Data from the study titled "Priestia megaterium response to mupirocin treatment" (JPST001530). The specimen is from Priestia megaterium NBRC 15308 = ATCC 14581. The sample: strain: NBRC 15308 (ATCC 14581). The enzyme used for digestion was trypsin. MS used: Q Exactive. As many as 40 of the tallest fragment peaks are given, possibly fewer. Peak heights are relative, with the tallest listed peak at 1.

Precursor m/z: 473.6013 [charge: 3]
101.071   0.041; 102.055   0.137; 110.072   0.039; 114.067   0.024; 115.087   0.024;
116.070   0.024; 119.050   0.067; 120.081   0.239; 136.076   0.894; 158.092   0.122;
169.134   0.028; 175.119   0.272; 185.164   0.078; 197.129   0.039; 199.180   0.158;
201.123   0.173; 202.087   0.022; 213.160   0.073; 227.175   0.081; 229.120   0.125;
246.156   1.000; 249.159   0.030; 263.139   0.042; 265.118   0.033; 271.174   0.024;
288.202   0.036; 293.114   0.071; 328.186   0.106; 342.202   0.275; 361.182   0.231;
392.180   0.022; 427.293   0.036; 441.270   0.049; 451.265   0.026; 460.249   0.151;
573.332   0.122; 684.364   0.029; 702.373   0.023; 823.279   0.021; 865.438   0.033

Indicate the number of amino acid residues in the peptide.
Residue count: 12.

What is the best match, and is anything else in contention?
{"LIDIVYELVDAR": "confident"}

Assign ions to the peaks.
y1 (175.119), y2 (246.156), y3 (361.182), y4 (460.249), y5 (573.332), y6 (702.373), y7 (865.438), b2 (227.175), b3 (342.202), y1-NH3 (158.092), y6-H2O (684.364), a2 (199.180), int. IV-CO (185.164), int. ID-CO (201.123), int. IV (213.160), int. ID (229.120), int. VY (263.139), int. YE-CO (265.118), int. YE (293.114), int. DIV (328.186), int. VYE (392.180), int. IDIV (441.270), Imm-E (102.055), Imm-Y (136.076)

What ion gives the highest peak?
The peak at m/z 246.156 is y2: the last 2 residues (AR), charge 1+.

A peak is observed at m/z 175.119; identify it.
The identity of the m/z 175.119 peak is y1: the last residue (R), charge 1+.

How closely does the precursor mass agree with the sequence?
Expected m/z 473.6012; deviation +0.3 ppm.

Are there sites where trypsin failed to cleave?
Zero.